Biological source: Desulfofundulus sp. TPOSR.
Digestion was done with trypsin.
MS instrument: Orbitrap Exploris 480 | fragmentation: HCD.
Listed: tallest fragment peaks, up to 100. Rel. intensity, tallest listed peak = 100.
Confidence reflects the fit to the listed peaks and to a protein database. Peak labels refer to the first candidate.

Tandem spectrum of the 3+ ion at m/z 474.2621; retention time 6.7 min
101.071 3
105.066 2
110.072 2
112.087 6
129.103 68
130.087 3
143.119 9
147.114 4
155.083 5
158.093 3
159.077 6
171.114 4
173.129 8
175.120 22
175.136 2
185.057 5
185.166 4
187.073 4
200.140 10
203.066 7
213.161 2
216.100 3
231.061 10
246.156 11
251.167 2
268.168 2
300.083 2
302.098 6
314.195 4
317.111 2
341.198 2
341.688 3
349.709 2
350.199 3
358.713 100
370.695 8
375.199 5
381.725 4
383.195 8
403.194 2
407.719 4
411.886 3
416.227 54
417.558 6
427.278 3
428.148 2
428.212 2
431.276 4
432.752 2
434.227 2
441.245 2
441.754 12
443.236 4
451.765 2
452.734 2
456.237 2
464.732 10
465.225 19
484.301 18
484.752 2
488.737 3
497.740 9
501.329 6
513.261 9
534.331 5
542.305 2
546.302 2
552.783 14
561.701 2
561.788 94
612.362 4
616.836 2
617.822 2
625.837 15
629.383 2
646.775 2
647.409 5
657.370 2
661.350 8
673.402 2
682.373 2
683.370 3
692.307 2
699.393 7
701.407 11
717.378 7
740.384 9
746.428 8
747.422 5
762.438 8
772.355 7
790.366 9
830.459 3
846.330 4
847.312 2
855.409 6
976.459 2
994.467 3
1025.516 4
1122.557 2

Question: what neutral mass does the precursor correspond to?
Using (m/z − 1.00728) × 3, the mass is 1419.764 Da.

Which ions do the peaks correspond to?
147.114 = y(1); 431.276 = y(4); 546.302 = y(5); 740.384 = y(7); 370.695 = y(7)++; 855.409 = y(8); 428.212 = y(8)++; 484.752 = y(9)++; 1025.516 = y(10); 513.261 = y(10)++; 1122.557 = y(11); 561.788 = y(11)++; 625.837 = y(12)++; 417.558 = y(12)+++; 661.350 = y(13)++; 171.114 = b(2); 341.198 = b(7)++; 129.103 = y(1)-H2O; 130.087 = y(1)-NH3; 200.140 = y(2)-H2O; 552.783 = y(11)-H2O++; 616.836 = y(12)-H2O++; 143.119 = a(2); 268.168 = internal PGL; 383.195 = internal PGLD; 110.072 = H immonium; 112.087 = R-NH3 immonium

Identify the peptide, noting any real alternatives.
* VAKPGLDGHDRGAK: 99%